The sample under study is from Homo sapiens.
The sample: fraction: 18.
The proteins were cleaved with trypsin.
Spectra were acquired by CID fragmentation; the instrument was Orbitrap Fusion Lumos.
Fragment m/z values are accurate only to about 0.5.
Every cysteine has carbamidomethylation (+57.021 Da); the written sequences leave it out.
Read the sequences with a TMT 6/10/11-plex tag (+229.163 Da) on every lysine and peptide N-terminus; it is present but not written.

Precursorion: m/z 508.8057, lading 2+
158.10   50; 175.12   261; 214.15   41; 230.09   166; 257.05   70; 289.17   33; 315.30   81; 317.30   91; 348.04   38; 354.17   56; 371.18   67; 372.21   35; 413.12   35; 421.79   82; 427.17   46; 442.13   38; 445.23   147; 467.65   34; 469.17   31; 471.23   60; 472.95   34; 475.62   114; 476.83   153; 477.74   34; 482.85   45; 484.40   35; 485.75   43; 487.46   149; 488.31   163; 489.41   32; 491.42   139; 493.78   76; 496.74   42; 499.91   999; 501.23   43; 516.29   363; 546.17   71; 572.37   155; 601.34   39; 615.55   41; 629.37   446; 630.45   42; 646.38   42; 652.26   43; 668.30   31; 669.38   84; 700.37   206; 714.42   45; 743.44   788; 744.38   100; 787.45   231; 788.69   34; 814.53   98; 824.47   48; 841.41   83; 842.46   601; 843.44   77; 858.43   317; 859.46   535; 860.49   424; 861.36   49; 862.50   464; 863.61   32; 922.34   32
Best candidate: SQALNVR
Est. probability: 99%
Modified residues: only the fixed ones
Explained intensity: 54%
Bond coverage: 6 of 6
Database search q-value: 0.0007
Taxon: Homo sapiens
Measured neutral mass: 1015.597 Da
Order taken from the database: none
Fragment assignments:
158.10   50 <y1-17>; 175.12   261 <y1>; 214.15   41 <n/a>; 230.09   166 <n/a>; 257.05   70 <n/a>; 289.17   33 <a1>; 315.30   81 <n/a>; 317.30   91 <b1>; 348.04   38 <n/a>; 354.17   56 <n/a>; 371.18   67 <y3-17>; 372.21   35 <n/a>; 413.12   35 <n/a>; 421.79   82 <n/a>; 427.17   46 <b2-18>; 442.13   38 <n/a>; 445.23   147 <b2>; 467.65   34 <n/a>; 469.17   31 <n/a>; 471.23   60 <n/a>; 472.95   34 <n/a>; 475.62   114 <n/a>; 476.83   153 <n/a>; 477.74   34 <n/a>; 482.85   45 <n/a>; 484.40   35 <n/a>; 485.75   43 <n/a>; 487.46   149 <n/a>; 488.31   163 <a3>; 489.41   32 <n/a>; 491.42   139 <n/a>; 493.78   76 <n/a>; 496.74   42 <n/a>; 499.91   999 <p-18^2>; 501.23   43 <y4>; 516.29   363 <b3>; 546.17   71 <n/a>; 572.37   155 <y5>; 601.34   39 <a4>; 615.55   41 <n/a>; 629.37   446 <b4>; 630.45   42 <b4 isotope>; 646.38   42 <n/a>; 652.26   43 <n/a>; 668.30   31 <n/a>; 669.38   84 <n/a>; 700.37   206 <y6>; 714.42   45 <n/a>; 743.44   788 <b5>; 744.38   100 <b5 isotope>; 787.45   231 <n/a>; 788.69   34 <n/a>; 814.53   98 <a6>; 824.47   48 <b6-18>; 841.41   83 <n/a>; 842.46   601 <b6>; 843.44   77 <b6 isotope>; 858.43   317 <n/a>; 859.46   535 <n/a>; 860.49   424 <n/a>; 861.36   49 <n/a>; 862.50   464 <n/a>; 863.61   32 <n/a>; 922.34   32 <n/a>